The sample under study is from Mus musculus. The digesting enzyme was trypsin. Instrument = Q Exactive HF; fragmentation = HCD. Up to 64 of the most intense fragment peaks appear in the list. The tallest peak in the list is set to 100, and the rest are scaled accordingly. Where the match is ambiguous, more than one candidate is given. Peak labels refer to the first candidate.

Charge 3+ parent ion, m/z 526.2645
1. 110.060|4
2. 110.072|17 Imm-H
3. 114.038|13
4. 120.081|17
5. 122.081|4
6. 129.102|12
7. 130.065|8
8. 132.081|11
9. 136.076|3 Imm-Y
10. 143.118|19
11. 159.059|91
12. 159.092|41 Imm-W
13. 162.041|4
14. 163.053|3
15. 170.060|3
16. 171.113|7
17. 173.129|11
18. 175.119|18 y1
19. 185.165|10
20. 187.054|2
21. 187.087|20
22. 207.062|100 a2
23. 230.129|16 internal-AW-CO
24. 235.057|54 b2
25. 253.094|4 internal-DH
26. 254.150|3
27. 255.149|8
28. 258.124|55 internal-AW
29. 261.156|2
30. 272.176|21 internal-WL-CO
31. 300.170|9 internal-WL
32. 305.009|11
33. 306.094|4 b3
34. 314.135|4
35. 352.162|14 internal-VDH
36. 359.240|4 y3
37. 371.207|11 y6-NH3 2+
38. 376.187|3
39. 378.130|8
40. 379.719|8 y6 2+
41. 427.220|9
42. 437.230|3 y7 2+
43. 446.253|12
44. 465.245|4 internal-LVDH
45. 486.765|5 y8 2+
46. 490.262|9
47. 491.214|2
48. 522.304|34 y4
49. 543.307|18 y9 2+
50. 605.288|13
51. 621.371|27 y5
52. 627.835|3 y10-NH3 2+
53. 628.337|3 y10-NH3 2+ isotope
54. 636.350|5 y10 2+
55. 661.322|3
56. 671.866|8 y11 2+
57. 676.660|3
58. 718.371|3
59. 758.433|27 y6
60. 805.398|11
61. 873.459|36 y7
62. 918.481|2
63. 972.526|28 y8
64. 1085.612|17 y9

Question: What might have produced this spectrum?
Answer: CMAWLVDHVYAIR
Estimated probability: 0.99

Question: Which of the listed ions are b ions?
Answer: b2 and b3.

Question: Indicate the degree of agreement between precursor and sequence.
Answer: A theoretical m/z of 526.2636 puts the error at +1.7 ppm.

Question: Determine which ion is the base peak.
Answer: Peak m/z 207.062 -> a2: the first 2 residues (CM), charge 1+, minus CO.